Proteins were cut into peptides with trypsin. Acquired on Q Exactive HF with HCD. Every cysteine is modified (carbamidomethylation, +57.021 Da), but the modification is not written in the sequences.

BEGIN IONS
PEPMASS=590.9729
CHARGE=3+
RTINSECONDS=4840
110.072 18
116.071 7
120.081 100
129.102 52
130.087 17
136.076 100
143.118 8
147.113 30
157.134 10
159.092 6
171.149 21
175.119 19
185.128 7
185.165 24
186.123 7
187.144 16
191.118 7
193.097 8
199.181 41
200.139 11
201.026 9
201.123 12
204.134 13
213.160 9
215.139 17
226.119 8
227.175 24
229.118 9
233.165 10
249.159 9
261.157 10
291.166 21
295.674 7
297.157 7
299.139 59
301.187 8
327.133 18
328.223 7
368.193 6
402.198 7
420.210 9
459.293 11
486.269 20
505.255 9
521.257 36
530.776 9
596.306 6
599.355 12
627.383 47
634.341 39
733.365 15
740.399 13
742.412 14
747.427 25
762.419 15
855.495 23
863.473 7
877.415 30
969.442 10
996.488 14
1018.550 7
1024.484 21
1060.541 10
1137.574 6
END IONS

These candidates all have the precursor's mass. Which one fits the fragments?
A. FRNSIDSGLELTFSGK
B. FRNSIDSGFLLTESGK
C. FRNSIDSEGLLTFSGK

Option B. The counts of b and y ions that match are 6 for A, 12 for B and 5 for C.

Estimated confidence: confident, 99%
Assigned peaks: 120.081 = immonium F, 129.102 = y1-H2O, 130.087 = y1-NH3, 147.113 = y1, 186.123 = y2-H2O, 204.134 = y2, 291.166 = y3, 328.223 = LLT internal, 402.198 = y4-H2O, 420.210 = y4, 505.255 = b4, 521.257 = y5, 634.341 = y6, 733.365 = b6, 747.427 = y7, 877.415 = b8, 996.488 = a9, 1024.484 = b9, 1137.574 = b10